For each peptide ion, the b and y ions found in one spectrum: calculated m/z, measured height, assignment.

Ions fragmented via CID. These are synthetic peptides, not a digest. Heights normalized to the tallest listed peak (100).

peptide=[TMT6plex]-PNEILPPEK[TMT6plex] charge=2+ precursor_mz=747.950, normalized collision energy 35
mz 376.276 intensity 11 id y1
mz 441.266 intensity 3 id b2
mz 505.318 intensity 3 id y2
mz 570.308 intensity 27 id b3
mz 602.371 intensity 9 id y3
mz 683.393 intensity 36 id b4
mz 699.424 intensity 100 id y4
mz 796.477 intensity 66 id b5
mz 812.508 intensity 19 id y5
mz 893.529 intensity 2 id b6
mz 925.592 intensity 8 id y6
mz 1054.635 intensity 3 id y7
mz 1119.625 intensity 5 id b8

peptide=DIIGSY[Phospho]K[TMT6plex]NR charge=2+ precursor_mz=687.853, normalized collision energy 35
mz 229.118 intensity 2 id b2
mz 289.162 intensity 2 id y2
mz 342.202 intensity 1 id b3
mz 399.224 intensity 1 id b4
mz 445.228 intensity 3 id y4++
mz 486.256 intensity 1 id b5
mz 488.744 intensity 4 id y5++
mz 517.255 intensity 28 id y6++
mz 573.797 intensity 36 id y7++
mz 630.339 intensity 100 id y8++
mz 646.420 intensity 10 id y3
mz 889.449 intensity 2 id y4
mz 976.481 intensity 3 id y5
mz 1033.503 intensity 10 id y6
mz 1086.543 intensity 2 id b7
mz 1146.587 intensity 3 id y7
mz 1200.586 intensity 9 id b8

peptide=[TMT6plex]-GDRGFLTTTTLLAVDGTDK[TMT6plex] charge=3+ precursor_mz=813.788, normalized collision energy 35
mz 376.276 intensity 18 id y1
mz 402.219 intensity 2 id b2
mz 491.303 intensity 8 id y2
mz 558.320 intensity 5 id b3
mz 580.840 intensity 2 id y9++
mz 589.822 intensity 4 id b9++
mz 592.350 intensity 9 id y3
mz 631.364 intensity 14 id y10++
mz 640.346 intensity 23 id b10++
mz 649.372 intensity 41 id y4
mz 696.888 intensity 54 id b11++
mz 732.411 intensity 1 id y12++
mz 753.430 intensity 85 id b12++
mz 762.410 intensity 2 id b5
mz 764.399 intensity 49 id y5
mz 782.935 intensity 5 id y13++
mz 788.948 intensity 100 id b13++
mz 838.483 intensity 37 id b14++
mz 839.477 intensity 11 id y14++
mz 863.467 intensity 27 id y6
mz 875.494 intensity 2 id b6
mz 895.996 intensity 71 id b15++
mz 924.507 intensity 13 id b16++
mz 934.504 intensity 26 id y7
mz 941.522 intensity 2 id y16++
mz 975.031 intensity 10 id b17++
mz 976.541 intensity 6 id b7
mz 1019.573 intensity 3 id y17++
mz 1032.544 intensity 16 id b18++
mz 1047.588 intensity 10 id y8
mz 1077.589 intensity 1 id b8
mz 1160.672 intensity 2 id y9
mz 1261.720 intensity 1 id y10
mz 1279.684 intensity 2 id b10
mz 1392.768 intensity 3 id b11
mz 1505.853 intensity 2 id b12
mz 1576.890 intensity 1 id b13

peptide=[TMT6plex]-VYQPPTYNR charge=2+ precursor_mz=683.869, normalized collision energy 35
mz 289.162 intensity 1 id y2
mz 329.239 intensity 31 id b1
mz 452.225 intensity 2 id y3
mz 492.302 intensity 28 id b2
mz 620.361 intensity 100 id b3
mz 650.326 intensity 7 id y5
mz 717.413 intensity 4 id b4
mz 747.378 intensity 83 id y6
mz 875.437 intensity 16 id y7
mz 915.514 intensity 7 id b6
mz 1038.500 intensity 54 id y8
mz 1078.577 intensity 6 id b7
mz 1192.620 intensity 9 id b8

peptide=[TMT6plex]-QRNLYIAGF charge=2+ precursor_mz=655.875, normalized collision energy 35
mz 223.108 intensity 6 id y2
mz 294.145 intensity 4 id y3
mz 358.229 intensity 3 id b1
mz 371.232 intensity 11 id b4++
mz 407.229 intensity 2 id y4
mz 452.764 intensity 57 id b5++
mz 509.306 intensity 82 id b6++
mz 514.330 intensity 4 id b2
mz 544.824 intensity 85 id b7++
mz 570.292 intensity 1 id y5
mz 573.335 intensity 100 id b8++
mz 628.373 intensity 5 id b3
mz 741.457 intensity 9 id b4
mz 904.520 intensity 28 id b5
mz 953.520 intensity 4 id y8
mz 1017.604 intensity 18 id b6
mz 1088.641 intensity 7 id b7
mz 1145.663 intensity 3 id b8

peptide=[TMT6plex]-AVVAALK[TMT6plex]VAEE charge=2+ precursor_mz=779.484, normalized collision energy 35
mz 301.207 intensity 19 id b1
mz 400.276 intensity 28 id b2
mz 499.344 intensity 23 id b3
mz 556.384 intensity 51 id b7++
mz 570.381 intensity 23 id b4
mz 605.918 intensity 50 id b8++
mz 641.418 intensity 87 id b5
mz 705.958 intensity 100 id b10++
mz 754.502 intensity 16 id b6
mz 804.466 intensity 17 id y5
mz 917.551 intensity 15 id y6
mz 988.588 intensity 22 id y7
mz 1059.625 intensity 31 id y8
mz 1111.760 intensity 3 id b7
mz 1158.693 intensity 26 id y9
mz 1257.762 intensity 13 id y10

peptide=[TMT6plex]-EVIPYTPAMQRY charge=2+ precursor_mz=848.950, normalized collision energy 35
mz 359.213 intensity 25 id b1
mz 458.281 intensity 45 id b2
mz 571.365 intensity 56 id b3
mz 597.281 intensity 1 id y4
mz 668.418 intensity 4 id b4
mz 758.413 intensity 12 id b11++
mz 765.371 intensity 10 id y6
mz 831.481 intensity 6 id b5
mz 866.419 intensity 3 id y7
mz 932.529 intensity 9 id b6
mz 1029.582 intensity 3 id b7
mz 1100.619 intensity 3 id b8
mz 1126.535 intensity 100 id y9
mz 1231.659 intensity 2 id b9
mz 1239.619 intensity 17 id y10
mz 1338.688 intensity 11 id y11

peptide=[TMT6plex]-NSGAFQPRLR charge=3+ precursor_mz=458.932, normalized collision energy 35
mz 175.119 intensity 21 id y1
mz 222.656 intensity 2 id y3++
mz 271.182 intensity 10 id y4++
mz 288.203 intensity 11 id y2
mz 344.213 intensity 17 id b1
mz 408.746 intensity 11 id y6++
mz 431.245 intensity 16 id b2
mz 444.304 intensity 88 id y3
mz 472.775 intensity 8 id y8++
mz 488.267 intensity 34 id b3
mz 516.291 intensity 20 id y9++
mz 541.357 intensity 28 id y4
mz 544.296 intensity 46 id b8++
mz 559.304 intensity 100 id b4
mz 600.838 intensity 46 id b9++
mz 669.415 intensity 14 id y5
mz 706.372 intensity 27 id b5
mz 834.431 intensity 8 id b6